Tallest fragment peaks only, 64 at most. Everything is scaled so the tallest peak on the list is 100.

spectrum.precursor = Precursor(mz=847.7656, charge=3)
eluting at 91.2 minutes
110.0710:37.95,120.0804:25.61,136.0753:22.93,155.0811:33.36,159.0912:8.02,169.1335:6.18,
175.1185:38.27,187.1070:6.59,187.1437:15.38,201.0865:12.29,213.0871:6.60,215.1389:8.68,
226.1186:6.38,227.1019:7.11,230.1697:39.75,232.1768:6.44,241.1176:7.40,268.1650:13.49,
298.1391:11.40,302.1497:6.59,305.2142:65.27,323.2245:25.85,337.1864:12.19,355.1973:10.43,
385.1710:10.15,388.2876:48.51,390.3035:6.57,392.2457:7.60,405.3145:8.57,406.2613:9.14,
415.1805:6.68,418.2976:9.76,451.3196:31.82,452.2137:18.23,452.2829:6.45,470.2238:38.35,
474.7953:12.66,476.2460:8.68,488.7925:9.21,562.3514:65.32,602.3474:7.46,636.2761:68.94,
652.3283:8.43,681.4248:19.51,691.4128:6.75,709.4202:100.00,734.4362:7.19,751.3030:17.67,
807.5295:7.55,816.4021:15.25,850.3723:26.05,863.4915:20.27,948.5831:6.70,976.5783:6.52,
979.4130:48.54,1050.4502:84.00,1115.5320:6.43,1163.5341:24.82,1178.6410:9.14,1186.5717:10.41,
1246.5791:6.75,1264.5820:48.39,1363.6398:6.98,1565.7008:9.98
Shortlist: {"K[TMTpro]EFPGLSDVTIAEVDC[Carbamidomethyl]TAER": "high, 98%"}
Modifications: a TMTpro tag on K1 and carbamidomethylation on C16
Calculated mass: 2540.2753 Da
Mass error: -0.1 ppm
Bond coverage: 14 of 19
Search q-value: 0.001
Protein: Thioredoxin domain-containing protein 5 (Txndc5, Q91W90)
Residues: 351-370
Observed mass: 2540.275 Da
Residues whose order the peaks leave open: K1-E2, P4-G5, S7-D8, T17-E19
Fragment assignments: b3 at 709.42; y9 at 1050.45; y5 at 636.28; b2 at 562.35; whole tag at 305.21; y8 at 979.41; y11 at 1264.58; internal-PGLSD at 470.22; y1 at 175.12; internal-PG at 155.08; y7 at 850.37; Imm-F at 120.08; y10 at 1163.53; b5 at 863.49; a3 at 681.42; y6 at 751.30; internal-TI-CO at 187.14; internal-PGL at 268.17; internal-AE at 201.09; internal-PGLS at 355.20; y14 at 1565.70; b6²⁺ at 488.79; b8 at 1178.64; y4 at 476.25; internal-TI at 215.14; a1 at 405.31; y12 at 1363.64; y11-H2O at 1246.58; b3-H2O at 691.41; a6 at 948.58; internal-AEVD at 415.18; internal-FPG at 302.15; b6 at 976.58

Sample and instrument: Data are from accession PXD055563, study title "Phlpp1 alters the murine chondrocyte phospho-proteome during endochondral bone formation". The sample under study is from Mus musculus. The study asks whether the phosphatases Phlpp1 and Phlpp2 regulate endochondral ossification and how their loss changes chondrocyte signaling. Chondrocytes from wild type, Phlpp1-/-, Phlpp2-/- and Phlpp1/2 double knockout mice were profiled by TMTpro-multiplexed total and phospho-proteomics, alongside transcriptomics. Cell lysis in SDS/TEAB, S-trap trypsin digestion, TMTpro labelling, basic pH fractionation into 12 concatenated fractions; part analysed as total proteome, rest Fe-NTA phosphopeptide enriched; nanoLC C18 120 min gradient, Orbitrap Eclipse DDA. Digestion enzyme: trypsin.